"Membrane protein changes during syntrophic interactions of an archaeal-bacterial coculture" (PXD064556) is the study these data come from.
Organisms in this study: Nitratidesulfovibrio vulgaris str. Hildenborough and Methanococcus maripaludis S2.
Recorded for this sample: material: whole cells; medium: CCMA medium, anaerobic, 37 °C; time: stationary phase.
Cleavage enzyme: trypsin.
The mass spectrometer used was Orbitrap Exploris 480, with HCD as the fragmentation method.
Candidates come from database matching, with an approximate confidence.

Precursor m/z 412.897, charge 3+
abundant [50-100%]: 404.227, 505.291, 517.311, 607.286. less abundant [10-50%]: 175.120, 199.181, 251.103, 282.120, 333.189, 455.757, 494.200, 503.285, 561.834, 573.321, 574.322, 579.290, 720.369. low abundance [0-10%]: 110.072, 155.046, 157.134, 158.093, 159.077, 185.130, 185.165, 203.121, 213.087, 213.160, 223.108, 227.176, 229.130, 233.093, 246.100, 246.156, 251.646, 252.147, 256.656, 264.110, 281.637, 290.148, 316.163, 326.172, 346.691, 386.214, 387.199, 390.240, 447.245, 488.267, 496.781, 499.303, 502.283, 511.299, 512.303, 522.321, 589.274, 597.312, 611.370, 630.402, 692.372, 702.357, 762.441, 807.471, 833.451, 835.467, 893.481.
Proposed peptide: GSHPDIIIASAR
Conf.: 99%
Theoretical neutral mass: 1235.6622 Da
Intensity explained: 60%
Backbone bonds with an ion: 8 of 11
From protein: 2-isopropylmalate synthase (leuA, Q726X5)
Taxon: Nitratidesulfovibrio vulgaris
Residues whose order the peaks leave open: G1-H3, P4-D5
Annotated peaks: immonium H 110.072, int. IA-CO 157.134, y1-NH3 158.093, int. AS 159.077, y1 175.120, int. IA 185.130, int. II-CO 199.181, int. PD 213.087, int. II 227.176, y2-NH3 229.130, y2 246.156, b3-H2O 264.110, b3 282.120, y3-NH3 316.163, int. PDI 326.172, y3 333.189, y4-H2O 386.214, y4-NH3 387.199, y4 404.227, b5 494.200, y5-H2O 499.303, y5 517.311, a6 579.290, b6-H2O 589.274, b6 607.286, y6 630.402, a7 692.372, b7-H2O 702.357, b7 720.369, b8 833.451